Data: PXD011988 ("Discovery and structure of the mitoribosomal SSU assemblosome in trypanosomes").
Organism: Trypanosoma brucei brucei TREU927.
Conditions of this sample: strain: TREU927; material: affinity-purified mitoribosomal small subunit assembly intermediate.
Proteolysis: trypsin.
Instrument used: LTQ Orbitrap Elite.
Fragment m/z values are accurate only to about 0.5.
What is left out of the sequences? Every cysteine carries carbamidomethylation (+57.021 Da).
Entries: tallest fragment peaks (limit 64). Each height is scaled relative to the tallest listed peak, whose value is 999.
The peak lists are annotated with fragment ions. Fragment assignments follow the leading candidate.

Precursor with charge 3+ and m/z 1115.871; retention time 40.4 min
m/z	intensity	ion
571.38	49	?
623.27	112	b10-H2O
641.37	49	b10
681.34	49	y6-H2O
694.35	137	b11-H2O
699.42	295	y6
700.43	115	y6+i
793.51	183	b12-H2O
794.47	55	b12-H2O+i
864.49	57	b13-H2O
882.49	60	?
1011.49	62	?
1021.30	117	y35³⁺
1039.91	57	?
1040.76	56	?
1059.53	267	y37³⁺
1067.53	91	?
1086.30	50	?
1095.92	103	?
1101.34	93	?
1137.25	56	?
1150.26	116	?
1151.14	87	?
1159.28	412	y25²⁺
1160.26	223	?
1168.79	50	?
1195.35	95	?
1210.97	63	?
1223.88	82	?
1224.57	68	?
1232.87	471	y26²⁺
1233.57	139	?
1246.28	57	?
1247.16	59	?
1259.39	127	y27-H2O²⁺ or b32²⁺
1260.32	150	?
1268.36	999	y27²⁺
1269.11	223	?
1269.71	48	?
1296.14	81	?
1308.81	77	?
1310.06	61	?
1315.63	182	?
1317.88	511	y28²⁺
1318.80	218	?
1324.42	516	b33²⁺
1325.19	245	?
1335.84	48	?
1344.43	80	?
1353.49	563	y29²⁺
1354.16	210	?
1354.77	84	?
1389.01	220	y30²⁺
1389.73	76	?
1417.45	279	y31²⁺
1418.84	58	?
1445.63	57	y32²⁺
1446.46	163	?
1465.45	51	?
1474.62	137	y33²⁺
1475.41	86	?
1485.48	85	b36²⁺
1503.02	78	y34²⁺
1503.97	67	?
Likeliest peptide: GLGGGGGGGAAVAFPVAAAAGAAPSGASATEAEPPKTEK with a calcium ion in place of two protons (+37.947 Da); the site is not settled (prob. 40%); or other (prob. 60%)
Precursor neutral mass: 3344.591 Da